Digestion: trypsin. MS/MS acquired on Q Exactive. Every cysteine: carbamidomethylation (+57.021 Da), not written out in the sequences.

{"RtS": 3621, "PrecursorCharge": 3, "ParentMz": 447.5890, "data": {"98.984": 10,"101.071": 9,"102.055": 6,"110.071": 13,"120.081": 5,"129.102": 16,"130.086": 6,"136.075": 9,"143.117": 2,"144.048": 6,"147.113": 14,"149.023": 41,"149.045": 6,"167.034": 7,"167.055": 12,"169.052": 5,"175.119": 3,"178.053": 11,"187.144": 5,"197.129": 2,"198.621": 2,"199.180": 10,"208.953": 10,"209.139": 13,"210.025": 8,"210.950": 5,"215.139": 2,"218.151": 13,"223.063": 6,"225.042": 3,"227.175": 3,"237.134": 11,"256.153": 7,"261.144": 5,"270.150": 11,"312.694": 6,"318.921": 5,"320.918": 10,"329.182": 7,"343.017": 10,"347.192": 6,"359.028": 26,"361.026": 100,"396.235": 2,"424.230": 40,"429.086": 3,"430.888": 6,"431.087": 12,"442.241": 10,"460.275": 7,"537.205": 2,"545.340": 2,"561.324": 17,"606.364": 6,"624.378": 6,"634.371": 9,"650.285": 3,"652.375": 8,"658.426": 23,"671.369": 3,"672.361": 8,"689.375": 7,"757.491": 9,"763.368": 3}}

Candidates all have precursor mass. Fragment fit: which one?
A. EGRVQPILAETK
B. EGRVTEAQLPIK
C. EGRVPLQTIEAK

Answer: C (EGRVPLQTIEAK). Counting the matched b and y ions gives 4 for A, 3 for B and 10 for C.

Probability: 99%
Assignments: 424.230 b4-18; 561.324 y5; 129.102 y1-18; 147.113 y1; 218.151 y2; 270.150 b5^2; 442.241 b4; 634.371 b6-18; 101.071 imm. Q; 672.361 y6-17; 652.375 b6; 689.375 y6; 329.182 y3-18; 460.275 y4; 606.364 y11^2; 102.055 a1; 347.192 y3; 130.086 y1-17; 261.144 b5-18^2; 671.369 y6-18